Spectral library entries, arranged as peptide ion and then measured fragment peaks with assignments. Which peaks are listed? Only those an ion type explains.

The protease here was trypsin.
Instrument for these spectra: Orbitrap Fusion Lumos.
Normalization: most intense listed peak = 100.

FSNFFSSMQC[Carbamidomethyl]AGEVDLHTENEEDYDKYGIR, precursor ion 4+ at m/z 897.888
101.071(13) imm. Q;104.053(23) imm. M;110.071(13) imm. H;120.081(100) imm. F;133.043(8) imm. C(cam);175.119(14) y1;202.082(19) internal SN;207.112(17) a2;217.096(11) b2-H2O;235.106(17) b2;
260.107(17) internal MQ;289.095(14) internal QC[Carbamidomethyl];304.129(25) internal FSS-H2O;322.138(11) internal FSS;331.140(20) b3-H2O;345.223(14) y3;349.150(54) b3;434.171(9) internal SSMQ;468.223(26) a4;496.218(21) b4;
508.287(27) y4;636.380(66) y5;751.417(13) y6;914.471(57) y7;1029.494(16) y8;1141.520(38) y19 2+;1158.540(18) y9;1177.042(23) y20 2+;1401.630(23) y11;1530.658(23) y12;
1631.715(70) y13;1750.761(33) y14-H2O;1768.773(77) y14;1863.847(19) y15-H2O;1881.855(51) y15;1979.878(9) y16-NH3;1996.879(45) y16;2095.957(31) y17;2264.007(26) y19-H2O;2335.042(34) y20-H2O;
2495.061(39) y21-H2O;2513.076(91) y21;2623.128(29) y22-H2O;2624.118(62) y22-NH3;2641.150(14) y22
Conf.: 99%

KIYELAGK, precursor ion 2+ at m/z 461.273
101.107(5) a1;129.102(100) y1-H2O;130.086(11) y1-NH3;136.076(10) imm. Y;147.113(17) y1;186.124(8) y2-H2O;187.107(4) y2-NH3;204.134(22) y2;214.191(5) a2;224.175(4) b2-H2O;
225.158(3) b2-NH3;242.186(4) b2;249.160(7) internal IY-CO;275.171(26) y3;277.155(5) internal IY;293.112(19) internal YE;388.255(24) y4;406.198(24) internal IYE;452.759(12) precursor-NH3 2+;477.235(6) internal YELA;
499.284(3) y5-H2O;517.299(10) y5;680.359(74) y6;793.445(43) y7
Conf.: 99%

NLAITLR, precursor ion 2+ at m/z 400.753
112.087(1) imm. R-NH3;157.133(6) internal LA-CO;158.092(4) y1-NH3;175.119(21) y1;185.128(4) internal LA;187.144(6) internal IT-CO;197.129(1) internal IT-H2O;200.139(64) a2;211.107(4) b2-NH3;215.138(6) internal IT;
228.134(16) b2;268.165(2) internal AIT-H2O;271.176(8) a3;281.161(1) b3-H2O;282.143(3) b3-NH3;286.176(6) internal AIT;288.202(5) y2;299.170(7) b3;372.223(8) y3-NH3;389.250(25) y3;
484.324(2) y4-H2O;485.312(2) y4-NH3;502.334(37) y4;555.361(2) y5-H2O;556.348(2) y5-NH3;573.370(100) y5;686.454(4) y6
Conf.: 99%

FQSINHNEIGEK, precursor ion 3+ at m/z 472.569
102.055(3) imm. E;110.071(9) imm. H;120.081(100) imm. F;129.102(25) y1-H2O;130.086(15) y1-NH3;147.113(24) y1;173.128(41) internal SI-CO;201.123(4) internal SI;228.134(5) internal IN;252.109(4) internal NH;
258.144(8) y2-H2O;259.107(7) b2-NH3;276.130(6) b2;333.180(19) y3;412.196(4) b7-H2O 2+;413.705(5) y7 2+;446.262(8) y4;495.195(3) internal NHNE;575.296(5) y5;689.345(14) y6;
808.388(5) y7-H2O;826.404(10) y7;923.422(7) y8-NH3;940.448(26) y8;1251.601(18) y11-NH3
Conf.: 99%

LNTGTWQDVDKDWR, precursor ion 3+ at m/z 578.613
159.077(5) internal TG;159.091(18) imm. W;175.119(8) y1;200.140(5) a2;211.107(11) b2-NH3;216.097(5) internal NT;228.134(18) b2;361.197(100) y2;476.221(6) y3;522.244(7) y8-H2O 2+;
522.738(5) y8-NH3 2+;531.247(4) y8 2+;604.316(9) y4;674.819(8) y10 2+;703.330(10) y11 2+;719.348(17) y5;802.374(7) y13-NH3 2+;818.415(13) y6;933.438(22) y7;1044.472(13) y8-NH3;
1061.499(18) y8;1247.581(15) y9;1506.703(33) y12
Conf.: 99%

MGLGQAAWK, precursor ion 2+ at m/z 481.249
101.070(3) imm. Q;104.053(65) imm. M;129.102(13) y1-H2O;130.086(9) y1-NH3;143.118(11) internal GL-CO;147.113(15) y1;159.091(10) imm. W;161.074(11) a2;171.112(6) internal GL;186.086(4) internal GQ;
189.069(41) b2;257.123(12) internal GQA;299.168(5) internal LGQ;302.152(8) b3;315.181(3) y2-H2O;316.161(3) y2-NH3;328.160(11) internal GQAA;333.191(37) y2;356.192(3) internal GLGQ;404.228(23) y3;
457.253(3) y4-H2O;469.222(4) b5-H2O;475.265(23) y4;586.299(5) y5-NH3;603.326(10) y5;643.318(4) y6-NH3;660.345(90) y6;773.429(25) y7;830.450(100) y8
Conf.: 99%